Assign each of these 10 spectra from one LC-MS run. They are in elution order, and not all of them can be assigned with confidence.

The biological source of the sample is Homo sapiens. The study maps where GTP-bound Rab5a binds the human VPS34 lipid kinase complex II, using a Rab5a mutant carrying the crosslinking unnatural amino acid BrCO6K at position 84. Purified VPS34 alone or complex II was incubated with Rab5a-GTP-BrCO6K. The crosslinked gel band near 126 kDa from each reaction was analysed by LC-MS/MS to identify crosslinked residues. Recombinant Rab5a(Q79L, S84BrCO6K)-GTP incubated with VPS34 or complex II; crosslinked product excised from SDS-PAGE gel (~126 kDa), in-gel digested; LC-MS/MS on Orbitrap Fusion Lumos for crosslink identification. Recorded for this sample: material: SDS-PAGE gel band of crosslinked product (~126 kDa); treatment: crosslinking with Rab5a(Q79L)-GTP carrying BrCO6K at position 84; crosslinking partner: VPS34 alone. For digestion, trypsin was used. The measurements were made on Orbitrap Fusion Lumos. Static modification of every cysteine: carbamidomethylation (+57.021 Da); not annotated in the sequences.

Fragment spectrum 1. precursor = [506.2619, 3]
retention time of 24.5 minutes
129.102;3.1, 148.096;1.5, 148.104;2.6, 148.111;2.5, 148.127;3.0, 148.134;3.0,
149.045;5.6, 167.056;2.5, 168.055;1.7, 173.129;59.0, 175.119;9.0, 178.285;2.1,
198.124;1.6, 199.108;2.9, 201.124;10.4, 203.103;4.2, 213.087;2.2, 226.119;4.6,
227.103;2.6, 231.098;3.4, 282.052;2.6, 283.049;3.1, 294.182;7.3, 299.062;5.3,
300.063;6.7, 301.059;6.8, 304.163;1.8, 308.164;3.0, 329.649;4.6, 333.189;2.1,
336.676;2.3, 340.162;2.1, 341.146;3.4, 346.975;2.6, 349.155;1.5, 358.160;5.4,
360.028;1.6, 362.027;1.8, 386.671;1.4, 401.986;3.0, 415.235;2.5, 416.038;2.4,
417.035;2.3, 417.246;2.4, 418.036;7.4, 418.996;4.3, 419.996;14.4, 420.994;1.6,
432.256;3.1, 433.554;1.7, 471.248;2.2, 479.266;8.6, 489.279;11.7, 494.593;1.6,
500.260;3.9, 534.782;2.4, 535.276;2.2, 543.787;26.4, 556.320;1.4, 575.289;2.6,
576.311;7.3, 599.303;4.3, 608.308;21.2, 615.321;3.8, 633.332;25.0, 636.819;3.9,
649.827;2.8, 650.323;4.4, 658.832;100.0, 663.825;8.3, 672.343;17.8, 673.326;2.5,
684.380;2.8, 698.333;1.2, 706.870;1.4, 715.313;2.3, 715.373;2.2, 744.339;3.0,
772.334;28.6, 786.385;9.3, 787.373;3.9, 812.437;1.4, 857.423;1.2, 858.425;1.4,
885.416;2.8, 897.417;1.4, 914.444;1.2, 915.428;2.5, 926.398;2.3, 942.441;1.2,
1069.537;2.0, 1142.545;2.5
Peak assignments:
658.832,y10^2+
173.129,a2
543.787,y8^2+
608.308,y9^2+
201.124,b2
175.119,y1
479.266,y7^2+
650.323,y10-NH3^2+
599.303,y9-H2O^2+
203.103,internal TE-CO
500.260,parent-H2O^3+
231.098,internal TE
684.380,y5-NH3
649.827,y10-H2O^2+
415.235,y6^2+
534.782,y8-H2O^2+
417.246,y3
213.087,internal TE-H2O
535.276,y8-NH3^2+
715.373,y11^2+
1069.537,y8-NH3
304.163,y2
812.437,y6-NH3
556.320,y4-NH3
Peptide candidates:
1) SLTEEQQQRIER: 0.99
Mods: none; Share of listed intensity explained: 49%

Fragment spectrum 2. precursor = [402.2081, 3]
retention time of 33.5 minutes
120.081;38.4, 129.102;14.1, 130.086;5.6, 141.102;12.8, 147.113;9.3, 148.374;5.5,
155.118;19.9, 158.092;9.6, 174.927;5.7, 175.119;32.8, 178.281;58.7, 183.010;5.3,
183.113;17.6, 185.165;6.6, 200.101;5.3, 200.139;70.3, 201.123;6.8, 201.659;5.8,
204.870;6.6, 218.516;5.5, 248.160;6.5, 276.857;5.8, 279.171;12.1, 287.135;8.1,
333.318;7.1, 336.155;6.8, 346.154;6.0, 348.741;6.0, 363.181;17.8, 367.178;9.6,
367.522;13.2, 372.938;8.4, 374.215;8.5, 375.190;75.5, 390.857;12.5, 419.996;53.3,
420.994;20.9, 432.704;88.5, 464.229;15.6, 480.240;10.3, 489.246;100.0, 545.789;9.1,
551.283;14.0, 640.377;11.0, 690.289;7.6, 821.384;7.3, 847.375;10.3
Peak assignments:
489.246,y8^2+
432.704,y7^2+
375.190,y6^2+
200.139,a2
175.119,y1
363.181,y3
464.229,y4
847.375,y7-NH3
480.240,y8-H2O^2+
158.092,y1-NH3
545.789,y9^2+
346.154,y3-NH3
Peptide candidates:
1) NLIDRETGMR: 0.99
Mods: none; Share of listed intensity explained: 50%

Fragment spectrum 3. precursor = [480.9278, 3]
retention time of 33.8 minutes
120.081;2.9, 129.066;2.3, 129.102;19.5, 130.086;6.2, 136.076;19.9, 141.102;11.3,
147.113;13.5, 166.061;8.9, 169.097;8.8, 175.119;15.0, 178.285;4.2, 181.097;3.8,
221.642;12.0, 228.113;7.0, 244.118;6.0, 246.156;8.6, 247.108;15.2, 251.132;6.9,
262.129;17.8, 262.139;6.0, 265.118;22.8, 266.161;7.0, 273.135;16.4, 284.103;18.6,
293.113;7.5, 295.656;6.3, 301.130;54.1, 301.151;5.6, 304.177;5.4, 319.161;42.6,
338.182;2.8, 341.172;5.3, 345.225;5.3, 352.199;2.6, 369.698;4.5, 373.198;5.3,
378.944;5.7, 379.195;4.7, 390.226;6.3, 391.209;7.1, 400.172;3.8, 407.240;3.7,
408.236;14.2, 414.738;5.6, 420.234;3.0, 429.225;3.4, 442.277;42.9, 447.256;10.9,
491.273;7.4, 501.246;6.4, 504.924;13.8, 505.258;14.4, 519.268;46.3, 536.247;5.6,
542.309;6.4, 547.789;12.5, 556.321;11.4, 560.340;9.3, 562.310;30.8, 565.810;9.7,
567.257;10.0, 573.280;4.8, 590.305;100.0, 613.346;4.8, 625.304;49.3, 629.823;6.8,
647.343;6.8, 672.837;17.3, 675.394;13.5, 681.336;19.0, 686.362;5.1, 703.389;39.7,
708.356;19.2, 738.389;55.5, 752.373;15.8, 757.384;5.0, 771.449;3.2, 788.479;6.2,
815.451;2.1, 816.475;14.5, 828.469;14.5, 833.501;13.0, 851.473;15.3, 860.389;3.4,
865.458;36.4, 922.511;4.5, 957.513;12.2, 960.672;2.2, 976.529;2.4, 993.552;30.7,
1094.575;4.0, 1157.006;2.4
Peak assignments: no assignments
Peptide candidates: none found

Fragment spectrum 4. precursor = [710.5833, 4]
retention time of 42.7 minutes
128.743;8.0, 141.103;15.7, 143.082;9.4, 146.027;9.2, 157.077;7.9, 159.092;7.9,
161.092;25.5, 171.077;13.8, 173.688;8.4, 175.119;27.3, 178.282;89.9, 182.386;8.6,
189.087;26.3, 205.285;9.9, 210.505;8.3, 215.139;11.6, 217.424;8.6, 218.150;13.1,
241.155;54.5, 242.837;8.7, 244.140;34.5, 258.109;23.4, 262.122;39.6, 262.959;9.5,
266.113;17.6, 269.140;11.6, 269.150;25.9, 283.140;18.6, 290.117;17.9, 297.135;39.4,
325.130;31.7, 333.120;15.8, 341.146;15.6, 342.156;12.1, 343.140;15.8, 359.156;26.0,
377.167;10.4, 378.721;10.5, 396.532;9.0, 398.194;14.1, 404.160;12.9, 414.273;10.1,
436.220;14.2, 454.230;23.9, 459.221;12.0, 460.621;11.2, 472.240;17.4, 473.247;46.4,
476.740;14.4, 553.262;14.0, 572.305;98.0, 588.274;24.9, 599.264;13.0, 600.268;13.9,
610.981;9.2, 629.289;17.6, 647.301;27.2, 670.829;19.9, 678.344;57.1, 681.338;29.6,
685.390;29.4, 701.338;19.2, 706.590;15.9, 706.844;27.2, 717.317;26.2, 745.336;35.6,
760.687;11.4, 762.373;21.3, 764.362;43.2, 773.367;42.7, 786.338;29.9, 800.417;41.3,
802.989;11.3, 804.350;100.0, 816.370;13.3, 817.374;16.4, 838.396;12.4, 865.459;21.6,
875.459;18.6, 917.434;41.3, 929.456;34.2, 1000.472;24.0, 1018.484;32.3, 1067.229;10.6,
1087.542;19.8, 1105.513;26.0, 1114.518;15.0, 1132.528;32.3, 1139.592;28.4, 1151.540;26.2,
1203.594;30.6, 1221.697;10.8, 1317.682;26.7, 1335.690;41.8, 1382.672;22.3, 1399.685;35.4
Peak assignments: no assignments
Peptide candidates: no reliable match

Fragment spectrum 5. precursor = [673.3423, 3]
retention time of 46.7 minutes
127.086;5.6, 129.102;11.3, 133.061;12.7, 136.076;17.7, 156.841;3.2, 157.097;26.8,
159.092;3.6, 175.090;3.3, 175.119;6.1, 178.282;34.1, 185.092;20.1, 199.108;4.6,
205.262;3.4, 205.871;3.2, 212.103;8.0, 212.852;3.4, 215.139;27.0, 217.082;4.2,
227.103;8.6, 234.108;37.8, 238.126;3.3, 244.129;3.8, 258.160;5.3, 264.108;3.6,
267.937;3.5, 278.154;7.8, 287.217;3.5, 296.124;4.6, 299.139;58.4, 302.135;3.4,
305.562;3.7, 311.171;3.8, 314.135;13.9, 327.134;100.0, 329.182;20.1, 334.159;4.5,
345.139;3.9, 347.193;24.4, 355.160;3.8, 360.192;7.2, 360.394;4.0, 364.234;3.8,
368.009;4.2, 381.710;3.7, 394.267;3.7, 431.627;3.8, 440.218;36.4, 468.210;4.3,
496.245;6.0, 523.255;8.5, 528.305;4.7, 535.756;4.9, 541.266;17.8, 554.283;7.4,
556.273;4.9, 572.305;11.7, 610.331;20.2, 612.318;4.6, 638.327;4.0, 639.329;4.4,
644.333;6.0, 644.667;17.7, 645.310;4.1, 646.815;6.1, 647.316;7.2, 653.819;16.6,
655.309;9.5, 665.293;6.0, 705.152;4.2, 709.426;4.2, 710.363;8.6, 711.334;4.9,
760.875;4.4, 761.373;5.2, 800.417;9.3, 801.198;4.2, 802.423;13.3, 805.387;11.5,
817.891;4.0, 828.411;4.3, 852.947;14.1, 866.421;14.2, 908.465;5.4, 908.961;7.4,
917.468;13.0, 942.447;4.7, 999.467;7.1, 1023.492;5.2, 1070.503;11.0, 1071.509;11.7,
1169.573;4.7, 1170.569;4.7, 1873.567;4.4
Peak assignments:
157.097,a2
185.092,b2
653.819,y12^2+
852.947,y16^2+
314.135,b3
802.423,y15^2+
917.468,y17^2+
1071.509,y10 isotope
805.387,y7
129.102,y1-H2O
1070.503,y10
710.363,y13^2+
278.154,y2
908.961,y17-NH3^2+
999.467,y9
644.333,y18^3+
908.465,y17-H2O^2+
535.756,y10^2+
942.447,y8
1170.569,y11 isotope
1169.573,y11
296.124,b3-H2O
468.210,b5-H2O
645.310,y12-NH3^2+
364.234,internal LLH
302.135,internal ETA
Peptide candidates:
1) SPETALLHVAGHGNVEQMK: 0.99
Mods: none; Share of listed intensity explained: 26%

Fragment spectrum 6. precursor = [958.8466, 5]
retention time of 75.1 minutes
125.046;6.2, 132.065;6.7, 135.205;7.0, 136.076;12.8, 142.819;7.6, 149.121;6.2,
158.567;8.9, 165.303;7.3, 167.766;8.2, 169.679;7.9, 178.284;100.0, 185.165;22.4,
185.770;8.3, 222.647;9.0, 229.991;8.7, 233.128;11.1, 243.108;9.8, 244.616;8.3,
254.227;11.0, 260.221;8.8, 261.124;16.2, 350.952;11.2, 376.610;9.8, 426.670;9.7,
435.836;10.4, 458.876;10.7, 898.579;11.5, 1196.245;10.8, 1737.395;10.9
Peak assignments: no assignments
Peptide candidates: no reliable match

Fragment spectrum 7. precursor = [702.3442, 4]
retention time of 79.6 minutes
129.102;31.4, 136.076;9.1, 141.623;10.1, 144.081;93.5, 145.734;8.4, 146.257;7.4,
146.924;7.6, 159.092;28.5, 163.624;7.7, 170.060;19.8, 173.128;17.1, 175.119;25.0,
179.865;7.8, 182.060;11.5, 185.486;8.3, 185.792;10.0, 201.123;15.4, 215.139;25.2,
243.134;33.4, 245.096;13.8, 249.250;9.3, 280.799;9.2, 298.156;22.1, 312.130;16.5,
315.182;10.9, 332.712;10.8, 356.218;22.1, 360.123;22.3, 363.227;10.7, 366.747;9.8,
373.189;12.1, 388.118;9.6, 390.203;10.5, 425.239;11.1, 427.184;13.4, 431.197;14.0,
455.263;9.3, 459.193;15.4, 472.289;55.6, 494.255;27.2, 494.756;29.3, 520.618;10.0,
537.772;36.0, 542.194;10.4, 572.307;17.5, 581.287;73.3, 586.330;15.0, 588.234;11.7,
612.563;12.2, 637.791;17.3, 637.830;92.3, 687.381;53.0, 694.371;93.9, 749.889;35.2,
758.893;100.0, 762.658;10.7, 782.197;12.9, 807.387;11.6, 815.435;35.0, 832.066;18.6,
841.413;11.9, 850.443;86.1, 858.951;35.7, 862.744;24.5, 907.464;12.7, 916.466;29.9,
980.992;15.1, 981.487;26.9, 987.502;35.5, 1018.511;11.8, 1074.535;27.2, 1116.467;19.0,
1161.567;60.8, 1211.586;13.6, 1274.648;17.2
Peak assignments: no assignments
Peptide candidates: no reliable match

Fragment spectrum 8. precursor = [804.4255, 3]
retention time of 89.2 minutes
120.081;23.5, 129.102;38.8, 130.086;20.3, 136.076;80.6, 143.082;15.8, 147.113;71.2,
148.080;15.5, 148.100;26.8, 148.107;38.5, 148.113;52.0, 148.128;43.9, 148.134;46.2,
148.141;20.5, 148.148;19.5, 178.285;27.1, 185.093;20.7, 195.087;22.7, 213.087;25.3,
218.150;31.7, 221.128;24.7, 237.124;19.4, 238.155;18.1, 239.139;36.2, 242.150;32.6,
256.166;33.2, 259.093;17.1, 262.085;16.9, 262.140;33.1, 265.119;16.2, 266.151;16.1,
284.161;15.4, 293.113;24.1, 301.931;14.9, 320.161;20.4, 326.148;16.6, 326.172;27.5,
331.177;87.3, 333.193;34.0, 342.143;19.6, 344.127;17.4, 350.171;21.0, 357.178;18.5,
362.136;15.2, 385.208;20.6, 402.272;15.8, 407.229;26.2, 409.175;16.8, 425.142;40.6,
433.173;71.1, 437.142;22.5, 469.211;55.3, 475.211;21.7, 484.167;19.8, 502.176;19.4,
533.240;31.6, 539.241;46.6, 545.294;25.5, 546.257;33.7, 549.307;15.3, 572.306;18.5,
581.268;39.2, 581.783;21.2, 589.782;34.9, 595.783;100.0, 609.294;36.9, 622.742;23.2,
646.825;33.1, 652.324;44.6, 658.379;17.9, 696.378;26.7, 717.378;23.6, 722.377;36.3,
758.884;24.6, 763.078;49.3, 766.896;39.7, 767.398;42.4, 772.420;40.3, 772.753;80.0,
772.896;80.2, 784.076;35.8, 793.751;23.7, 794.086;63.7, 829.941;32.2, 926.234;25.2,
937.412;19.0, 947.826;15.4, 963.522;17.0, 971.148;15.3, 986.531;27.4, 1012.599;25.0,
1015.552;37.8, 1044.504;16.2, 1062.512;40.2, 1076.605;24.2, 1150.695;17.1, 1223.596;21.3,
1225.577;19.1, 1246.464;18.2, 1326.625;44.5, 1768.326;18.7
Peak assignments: no assignments
Peptide candidates: not identified

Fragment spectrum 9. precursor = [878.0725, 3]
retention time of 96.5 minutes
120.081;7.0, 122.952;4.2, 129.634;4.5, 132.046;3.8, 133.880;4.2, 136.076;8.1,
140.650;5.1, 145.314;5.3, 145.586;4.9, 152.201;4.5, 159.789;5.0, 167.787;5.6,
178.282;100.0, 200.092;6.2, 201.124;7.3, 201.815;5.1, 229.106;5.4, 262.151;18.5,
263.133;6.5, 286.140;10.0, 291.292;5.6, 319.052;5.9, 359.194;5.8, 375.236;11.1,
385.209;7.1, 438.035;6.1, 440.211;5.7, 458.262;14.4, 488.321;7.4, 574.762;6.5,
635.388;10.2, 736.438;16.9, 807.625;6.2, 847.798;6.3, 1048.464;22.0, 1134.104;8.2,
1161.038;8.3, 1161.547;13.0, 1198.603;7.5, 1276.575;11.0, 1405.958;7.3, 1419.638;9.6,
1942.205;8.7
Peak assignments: no assignments
Peptide candidates: unassigned

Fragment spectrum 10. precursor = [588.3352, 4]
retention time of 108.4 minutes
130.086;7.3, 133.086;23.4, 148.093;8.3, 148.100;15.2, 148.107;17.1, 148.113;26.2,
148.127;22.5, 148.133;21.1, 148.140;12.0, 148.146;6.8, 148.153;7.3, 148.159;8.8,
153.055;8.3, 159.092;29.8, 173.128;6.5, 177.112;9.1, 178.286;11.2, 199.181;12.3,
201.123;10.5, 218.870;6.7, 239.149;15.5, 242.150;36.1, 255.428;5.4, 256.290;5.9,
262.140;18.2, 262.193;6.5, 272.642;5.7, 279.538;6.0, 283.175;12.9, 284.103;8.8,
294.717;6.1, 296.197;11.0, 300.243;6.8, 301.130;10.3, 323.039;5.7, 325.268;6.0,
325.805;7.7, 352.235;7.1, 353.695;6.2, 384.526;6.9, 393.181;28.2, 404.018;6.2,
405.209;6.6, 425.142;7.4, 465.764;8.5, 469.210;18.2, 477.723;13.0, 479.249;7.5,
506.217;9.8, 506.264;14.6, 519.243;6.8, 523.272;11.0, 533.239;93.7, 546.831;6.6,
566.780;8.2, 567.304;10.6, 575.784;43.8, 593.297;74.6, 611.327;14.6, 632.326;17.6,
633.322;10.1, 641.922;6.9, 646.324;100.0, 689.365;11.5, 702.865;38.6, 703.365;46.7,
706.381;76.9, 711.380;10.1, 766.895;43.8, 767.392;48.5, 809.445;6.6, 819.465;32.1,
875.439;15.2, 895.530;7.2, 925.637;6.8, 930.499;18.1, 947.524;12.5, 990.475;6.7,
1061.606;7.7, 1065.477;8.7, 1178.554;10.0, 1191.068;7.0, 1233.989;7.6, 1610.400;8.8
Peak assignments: no assignments
Peptide candidates: unassigned